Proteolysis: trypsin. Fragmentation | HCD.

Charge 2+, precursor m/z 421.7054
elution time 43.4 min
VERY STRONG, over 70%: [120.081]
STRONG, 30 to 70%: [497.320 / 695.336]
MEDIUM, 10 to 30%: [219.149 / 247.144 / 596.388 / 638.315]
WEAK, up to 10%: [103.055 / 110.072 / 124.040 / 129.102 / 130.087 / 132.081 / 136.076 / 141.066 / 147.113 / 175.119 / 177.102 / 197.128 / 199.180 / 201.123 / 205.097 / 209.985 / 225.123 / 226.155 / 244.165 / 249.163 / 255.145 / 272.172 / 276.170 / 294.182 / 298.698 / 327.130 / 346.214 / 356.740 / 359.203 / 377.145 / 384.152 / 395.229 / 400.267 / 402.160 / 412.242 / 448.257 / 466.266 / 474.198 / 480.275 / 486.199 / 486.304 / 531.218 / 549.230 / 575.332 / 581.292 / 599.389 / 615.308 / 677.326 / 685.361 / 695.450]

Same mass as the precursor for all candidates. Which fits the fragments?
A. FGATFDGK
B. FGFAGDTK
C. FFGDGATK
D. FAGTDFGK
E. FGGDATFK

Select E (FGGDATFK).

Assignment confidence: near certain, 99%
Fragment matches: 120.081 Imm-F, 129.102 y1-H2O, 130.087 y1-NH3, 147.113 y1, 177.102 a2, 205.097 b2, 225.123 y4-NH3++, 276.170 y2-H2O, 294.182 y2, 377.145 b4, 395.229 y3, 448.257 y4-H2O, 466.266 y4, 531.218 b6-H2O, 549.230 b6, 581.292 y5, 638.315 y6, 677.326 y7-H2O, 695.336 y7